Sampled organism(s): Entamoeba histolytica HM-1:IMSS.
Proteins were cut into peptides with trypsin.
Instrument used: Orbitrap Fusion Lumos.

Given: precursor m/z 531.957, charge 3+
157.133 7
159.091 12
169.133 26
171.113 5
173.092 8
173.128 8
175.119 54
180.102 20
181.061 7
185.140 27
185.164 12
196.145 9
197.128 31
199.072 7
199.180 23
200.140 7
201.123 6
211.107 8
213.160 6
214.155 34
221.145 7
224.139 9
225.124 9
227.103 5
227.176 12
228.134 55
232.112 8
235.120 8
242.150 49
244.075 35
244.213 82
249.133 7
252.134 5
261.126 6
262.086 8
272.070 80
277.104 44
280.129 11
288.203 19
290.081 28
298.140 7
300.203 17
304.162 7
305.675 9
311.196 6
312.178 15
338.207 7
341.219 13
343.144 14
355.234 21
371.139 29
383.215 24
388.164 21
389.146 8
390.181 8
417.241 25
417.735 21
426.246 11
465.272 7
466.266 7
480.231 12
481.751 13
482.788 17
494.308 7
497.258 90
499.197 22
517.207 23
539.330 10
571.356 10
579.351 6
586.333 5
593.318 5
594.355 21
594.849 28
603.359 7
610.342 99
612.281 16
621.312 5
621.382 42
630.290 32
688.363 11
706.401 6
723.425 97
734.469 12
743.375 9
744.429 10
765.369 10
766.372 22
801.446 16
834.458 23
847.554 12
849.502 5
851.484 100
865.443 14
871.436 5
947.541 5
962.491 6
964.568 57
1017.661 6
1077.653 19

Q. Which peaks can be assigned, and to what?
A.
| m/z | ion |
|---|---|
| 175.119 | y1+ |
| 312.178 | y2+ |
| 383.215 | y3+ |
| 497.258 | y4+ |
| 249.133 | y4++ |
| 610.342 | y5+ |
| 305.675 | y5++ |
| 723.425 | y6+ |
| 851.484 | y7+ |
| 426.246 | y7++ |
| 964.568 | y8+ |
| 482.788 | y8++ |
| 1077.653 | y9+ |
| 539.330 | y9++ |
| 603.359 | y10++ |
| 290.081 | b2+ |
| 389.146 | b3+ |
| 517.207 | b4+ |
| 630.290 | b5+ |
| 743.375 | b6+ |
| 871.436 | b7+ |
| 480.231 | y4-NH3+ |
| 593.318 | y5-NH3+ |
| 706.401 | y6-NH3+ |
| 834.458 | y7-NH3+ |
| 417.735 | y7-NH3++ |
| 947.541 | y8-NH3+ |
| 594.849 | y10-NH3++ |
| 272.070 | b2-H2O+ |
| 371.139 | b3-H2O+ |
| 499.197 | b4-H2O+ |
| 612.281 | b5-H2O+ |
| 262.086 | a2+ |
| 199.180 | int. II-CO |
| 200.140 | int. VQ-CO |
| 214.155 | int. QI-CO |
| 227.176 | int. II |
| 228.134 | int. VQ |
| 242.150 | int. QI |
| 341.219 | int. VQI |
| 355.234 | int. QII |
| 388.164 | int. C[+57.0215]VQ |

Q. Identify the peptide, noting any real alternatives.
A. EC[+57.0215]VQIIQLLNAHR
Conf.: 0.99

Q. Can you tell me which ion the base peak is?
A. Identity of m/z 851.484: y7+ - the last 7 residues (QLLNAHR), charge 1+.

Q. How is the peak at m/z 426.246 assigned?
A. The m/z 426.246 peak is y7++, meaning the last 7 residues (QLLNAHR), charge 2+.

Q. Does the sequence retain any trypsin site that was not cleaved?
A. There are none.

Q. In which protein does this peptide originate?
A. Mucin-2, putative (EHI_173410, C4M6H8), residues 513 to 525.